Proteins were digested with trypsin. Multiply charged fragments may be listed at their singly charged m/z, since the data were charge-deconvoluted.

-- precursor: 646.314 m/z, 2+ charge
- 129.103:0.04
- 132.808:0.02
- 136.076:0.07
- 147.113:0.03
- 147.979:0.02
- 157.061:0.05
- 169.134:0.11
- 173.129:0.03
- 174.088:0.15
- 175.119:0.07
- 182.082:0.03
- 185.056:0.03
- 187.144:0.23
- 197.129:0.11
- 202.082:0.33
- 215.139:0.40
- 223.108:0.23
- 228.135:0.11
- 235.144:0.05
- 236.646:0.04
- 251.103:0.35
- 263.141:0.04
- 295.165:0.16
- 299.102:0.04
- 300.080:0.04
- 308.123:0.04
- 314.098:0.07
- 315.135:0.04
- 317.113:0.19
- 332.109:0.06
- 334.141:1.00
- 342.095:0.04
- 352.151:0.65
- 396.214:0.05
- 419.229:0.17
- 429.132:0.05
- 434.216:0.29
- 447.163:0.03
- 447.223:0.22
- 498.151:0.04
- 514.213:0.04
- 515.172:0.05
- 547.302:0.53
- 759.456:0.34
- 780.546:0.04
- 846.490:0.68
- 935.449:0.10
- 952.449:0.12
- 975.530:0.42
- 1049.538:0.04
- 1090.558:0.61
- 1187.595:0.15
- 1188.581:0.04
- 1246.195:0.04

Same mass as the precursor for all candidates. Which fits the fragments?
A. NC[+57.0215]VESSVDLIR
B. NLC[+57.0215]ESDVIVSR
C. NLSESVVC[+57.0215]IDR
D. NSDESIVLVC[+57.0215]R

D fits best. In terms of matched b and y ions, the counts are 1 for A, 2 for B, 2 for C and 9 for D.

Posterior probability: 0.90
Matched peaks: y1 = 175.119, y3 = 434.216, y4 = 547.302, y6 = 759.456, y7 = 846.490, y8 = 975.530, y9 = 1090.558, b2 = 202.082, b3 = 317.113, b2-17 = 185.056, b3-18 = 299.102, b3-17 = 300.080, b5-18 = 515.172, a2 = 174.088, SDE-18 internal = 314.098, SDE internal = 332.109